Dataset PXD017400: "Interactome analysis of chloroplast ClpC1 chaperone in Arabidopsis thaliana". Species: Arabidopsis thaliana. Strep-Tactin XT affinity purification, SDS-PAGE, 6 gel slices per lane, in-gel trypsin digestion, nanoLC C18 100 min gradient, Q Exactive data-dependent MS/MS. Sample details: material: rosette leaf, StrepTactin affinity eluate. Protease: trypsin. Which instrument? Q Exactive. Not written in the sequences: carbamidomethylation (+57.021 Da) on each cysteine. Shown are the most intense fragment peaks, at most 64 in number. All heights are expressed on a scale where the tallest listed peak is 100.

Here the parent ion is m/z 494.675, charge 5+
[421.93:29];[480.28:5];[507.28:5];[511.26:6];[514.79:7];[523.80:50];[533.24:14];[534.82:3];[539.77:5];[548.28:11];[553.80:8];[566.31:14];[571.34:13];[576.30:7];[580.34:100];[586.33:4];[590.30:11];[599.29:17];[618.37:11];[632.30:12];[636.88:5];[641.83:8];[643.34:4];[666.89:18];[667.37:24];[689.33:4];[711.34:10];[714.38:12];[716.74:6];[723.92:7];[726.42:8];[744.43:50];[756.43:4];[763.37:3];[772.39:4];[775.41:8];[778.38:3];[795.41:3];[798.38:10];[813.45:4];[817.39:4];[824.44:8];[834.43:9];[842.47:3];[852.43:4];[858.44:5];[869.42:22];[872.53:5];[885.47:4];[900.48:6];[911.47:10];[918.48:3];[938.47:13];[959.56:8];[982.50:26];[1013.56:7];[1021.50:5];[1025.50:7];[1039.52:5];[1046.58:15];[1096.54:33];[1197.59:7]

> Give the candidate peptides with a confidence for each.
ASYLRYDLNTIISSKPKDEKK (almost certain, 99%)

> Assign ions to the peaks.
mz,ion
480.28,y8²⁺
514.79,y9-H2O²⁺
523.80,y9²⁺
539.77,b9-H2O²⁺
571.34,y10-H2O²⁺
580.34,y10²⁺
590.30,b10-H2O²⁺
599.29,b10²⁺
636.88,y11²⁺
716.74,y18³⁺
726.42,y6-H2O
744.43,y6
869.42,b7
872.53,y7
959.56,y8
982.50,b8
1046.58,y9
1096.54,b9
1197.59,b10

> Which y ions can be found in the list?
y6, y7, y8, y9, y10, y11 and y18.